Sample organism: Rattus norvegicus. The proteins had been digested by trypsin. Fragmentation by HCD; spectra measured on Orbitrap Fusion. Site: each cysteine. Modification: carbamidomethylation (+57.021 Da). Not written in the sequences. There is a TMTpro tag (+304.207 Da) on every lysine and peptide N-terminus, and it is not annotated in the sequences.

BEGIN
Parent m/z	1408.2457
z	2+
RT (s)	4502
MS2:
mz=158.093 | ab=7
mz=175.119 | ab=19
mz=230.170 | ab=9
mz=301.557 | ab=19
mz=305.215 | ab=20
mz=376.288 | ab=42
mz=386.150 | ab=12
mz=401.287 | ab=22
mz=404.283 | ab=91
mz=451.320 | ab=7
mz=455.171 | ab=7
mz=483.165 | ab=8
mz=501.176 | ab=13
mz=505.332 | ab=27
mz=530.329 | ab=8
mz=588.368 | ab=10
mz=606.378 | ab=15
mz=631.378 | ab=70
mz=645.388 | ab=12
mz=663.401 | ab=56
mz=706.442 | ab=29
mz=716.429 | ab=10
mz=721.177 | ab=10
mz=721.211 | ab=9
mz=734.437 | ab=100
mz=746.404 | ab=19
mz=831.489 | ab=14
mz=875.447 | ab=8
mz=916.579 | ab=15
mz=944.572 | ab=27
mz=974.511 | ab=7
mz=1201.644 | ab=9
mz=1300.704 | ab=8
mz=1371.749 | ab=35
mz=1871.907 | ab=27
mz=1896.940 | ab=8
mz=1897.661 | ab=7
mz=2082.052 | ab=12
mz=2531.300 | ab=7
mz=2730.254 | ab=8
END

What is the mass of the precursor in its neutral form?
The expression (m/z − 1.00728) × 2 evaluates to 2814.477 Da.

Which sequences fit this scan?
VTTGAPIPCGADAVVQVEDTELIR
P(correct): 0.99

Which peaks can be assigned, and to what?
158.09	y1-NH3
175.12	y1
305.22	intact tag
376.29	a1
386.15	int. PCGA
401.29	y3
404.28	b1
501.18	int. PCGAD
505.33	b2
530.33	y4
588.37	b3-H2O
606.38	b3
631.38	y5
645.39	b4-H2O
663.40	b4
706.44	a5
716.43	b5-H2O
734.44	b5
746.40	y6
831.49	b6
875.45	y7
916.58	a7
944.57	b7
974.51	y8
1300.70	y11
1371.75	y12
1871.91	y17
2082.05	y19

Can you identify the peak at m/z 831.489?
The m/z 831.489 peak is b6, meaning the first 6 residues (VTTGAP), charge 1+.

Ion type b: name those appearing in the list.
b1, b2, b3, b4, b5, b6 and b7.